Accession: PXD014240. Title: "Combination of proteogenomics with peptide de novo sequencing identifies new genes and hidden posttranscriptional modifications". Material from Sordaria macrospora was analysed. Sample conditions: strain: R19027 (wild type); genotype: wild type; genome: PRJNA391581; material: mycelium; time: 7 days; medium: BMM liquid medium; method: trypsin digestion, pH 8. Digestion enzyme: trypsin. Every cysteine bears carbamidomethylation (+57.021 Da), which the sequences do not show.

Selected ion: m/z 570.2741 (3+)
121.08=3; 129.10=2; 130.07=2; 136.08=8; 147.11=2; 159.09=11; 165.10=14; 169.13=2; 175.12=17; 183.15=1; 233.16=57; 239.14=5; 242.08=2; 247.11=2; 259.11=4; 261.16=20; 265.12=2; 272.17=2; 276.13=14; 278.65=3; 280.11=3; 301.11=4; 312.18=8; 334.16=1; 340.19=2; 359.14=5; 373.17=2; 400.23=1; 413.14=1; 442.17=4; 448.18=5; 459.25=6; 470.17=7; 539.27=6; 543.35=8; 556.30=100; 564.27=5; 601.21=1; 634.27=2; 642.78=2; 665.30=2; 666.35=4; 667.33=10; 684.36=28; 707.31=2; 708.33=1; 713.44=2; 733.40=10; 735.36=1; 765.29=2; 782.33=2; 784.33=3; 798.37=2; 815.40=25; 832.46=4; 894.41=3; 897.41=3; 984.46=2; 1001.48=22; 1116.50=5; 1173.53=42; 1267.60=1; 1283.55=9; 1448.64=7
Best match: FLFQGDWMQPFHR, probability 0.99
Modified residues: none; Formula: C82H109N21O18S; Calculated mass: 1707.7980 Da; Precursor mass error: +1.4 ppm; Matched intensity: 76%; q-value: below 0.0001; Protein: Carboxypeptidase (SMACR_01911, A0A8S8ZX07); Protein positions: 439-451; Species: Sordaria macrospora; Observed mass: 1707.800 Da; Peptide ends: one end was not made by the enzyme
Peaks accounted for:
159.09 W immonium
175.12 y1
233.16 a2
261.16 b2
276.13 int FQ
278.65 y4^2
301.11 int QGD
312.18 y2
334.16 y5-NH3^2
359.14 int GDW
448.18 int FQGD
459.25 y3
539.27 y4-NH3
556.30 y4
564.27 p-H2O^3
642.78 y10-NH3^2
667.33 y5-NH3
684.36 y5
708.33 b6
798.37 y6-NH3
815.40 y6
894.41 b7
984.46 y7-NH3
1001.48 y7
1116.50 y8
1173.53 y9
1448.64 y11